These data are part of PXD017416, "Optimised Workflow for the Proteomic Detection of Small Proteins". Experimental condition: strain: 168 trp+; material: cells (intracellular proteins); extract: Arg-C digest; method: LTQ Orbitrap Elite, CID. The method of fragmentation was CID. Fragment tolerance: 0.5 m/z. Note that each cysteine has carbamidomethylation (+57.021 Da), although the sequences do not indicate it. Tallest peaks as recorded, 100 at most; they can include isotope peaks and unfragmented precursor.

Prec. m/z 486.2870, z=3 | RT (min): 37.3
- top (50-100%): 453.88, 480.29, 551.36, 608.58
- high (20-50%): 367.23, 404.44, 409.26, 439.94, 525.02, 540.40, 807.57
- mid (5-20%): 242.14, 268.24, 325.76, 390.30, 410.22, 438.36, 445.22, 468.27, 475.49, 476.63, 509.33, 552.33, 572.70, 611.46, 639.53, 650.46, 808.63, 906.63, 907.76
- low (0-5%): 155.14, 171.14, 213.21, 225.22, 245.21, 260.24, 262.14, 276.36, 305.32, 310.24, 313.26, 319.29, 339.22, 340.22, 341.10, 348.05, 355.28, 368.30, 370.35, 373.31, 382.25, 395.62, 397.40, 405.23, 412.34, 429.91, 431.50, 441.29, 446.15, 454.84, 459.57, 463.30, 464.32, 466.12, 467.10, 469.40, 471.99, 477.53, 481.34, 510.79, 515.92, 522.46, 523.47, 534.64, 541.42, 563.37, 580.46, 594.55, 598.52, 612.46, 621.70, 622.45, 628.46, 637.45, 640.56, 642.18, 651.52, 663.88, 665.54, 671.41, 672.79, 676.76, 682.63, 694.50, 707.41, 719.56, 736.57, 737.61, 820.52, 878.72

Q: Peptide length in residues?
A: 14 amino acid residues.

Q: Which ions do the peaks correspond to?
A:
- y5, 551.36
- b9^2, 453.88
- y4, 480.29
- y12^2, 608.58
- y3, 409.26
- b8, 807.57
- b5, 540.40
- b8^2, 404.44
- b11^2, 525.02
- y5 13C, 552.33
- y6^2, 325.76
- y6, 650.46
- b2, 242.14
- b8 13C, 808.63
- b9, 906.63
- y3 13C, 410.22
- b9 13C, 907.76
- y2, 262.14
- y4-NH3, 463.30
- b7, 694.50
- b5 13C, 541.42
- y6 13C, 651.52
- b12^2, 598.52
- y4 13C, 481.34
- y2-NH3, 245.21
- y4-NH3 13C, 464.32

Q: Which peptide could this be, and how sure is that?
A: {"LQAKVPGLVAAFSR": 0.90}

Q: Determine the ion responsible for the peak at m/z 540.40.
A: The annotation at m/z 540.40 is b5, which stands for the first 5 residues (LQAKV), charge 1+.